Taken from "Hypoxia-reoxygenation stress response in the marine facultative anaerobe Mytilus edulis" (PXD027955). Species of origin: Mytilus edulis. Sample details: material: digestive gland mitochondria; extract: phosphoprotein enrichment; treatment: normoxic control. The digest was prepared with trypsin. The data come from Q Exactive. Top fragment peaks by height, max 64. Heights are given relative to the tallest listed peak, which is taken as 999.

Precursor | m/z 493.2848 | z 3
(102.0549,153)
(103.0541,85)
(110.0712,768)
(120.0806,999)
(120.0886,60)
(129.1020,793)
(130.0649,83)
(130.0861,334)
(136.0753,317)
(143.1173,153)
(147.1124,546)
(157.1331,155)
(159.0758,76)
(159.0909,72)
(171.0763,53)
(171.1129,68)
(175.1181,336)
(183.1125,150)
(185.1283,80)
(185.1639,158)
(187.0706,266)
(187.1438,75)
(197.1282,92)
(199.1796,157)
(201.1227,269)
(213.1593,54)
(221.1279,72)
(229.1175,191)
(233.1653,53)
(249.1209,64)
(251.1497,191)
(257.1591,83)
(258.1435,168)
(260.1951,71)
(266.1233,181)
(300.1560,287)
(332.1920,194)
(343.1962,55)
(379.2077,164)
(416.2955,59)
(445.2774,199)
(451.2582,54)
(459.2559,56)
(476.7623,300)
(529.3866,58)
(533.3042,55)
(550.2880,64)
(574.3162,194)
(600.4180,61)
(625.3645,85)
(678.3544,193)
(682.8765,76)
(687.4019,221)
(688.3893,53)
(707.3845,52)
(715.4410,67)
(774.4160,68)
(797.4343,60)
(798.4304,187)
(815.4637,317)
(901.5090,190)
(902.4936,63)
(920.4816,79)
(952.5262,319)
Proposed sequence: IDALLHQIELGQK [99%]
Formula: C66H112N18O20; Bonds covered: 11 of 12; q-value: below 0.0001; Observed mass: 1476.833 Da; Stretches of unproven order: G11-Q12
Fragment annotation:
129.1020 y1-H2O
110.0712 imm(H)
147.1124 y1
130.0861 y1-NH3
952.5262 y8
815.4637 y7
476.7623 y8²⁺
300.1560 b3
201.1227 a2
187.0706 int(DA)
687.4019 y6
445.2774 y4
574.3162 y5
332.1920 y3
251.1497 int(LH)
229.1175 b2
798.4304 y7-NH3
266.1233 int(HQ)
258.1435 y2-NH3
379.2077 int(LHQ)
157.1331 int(AL-CO)
143.1173 int(LG-CO)
102.0549 imm(E)
625.3645 y11²⁺
257.1591 y2-H2O
185.1283 int(AL)
159.0758 int(DA-CO)
682.8765 y12²⁺
171.1129 int(LG)
774.4160 b7-NH3
533.3042 y9²⁺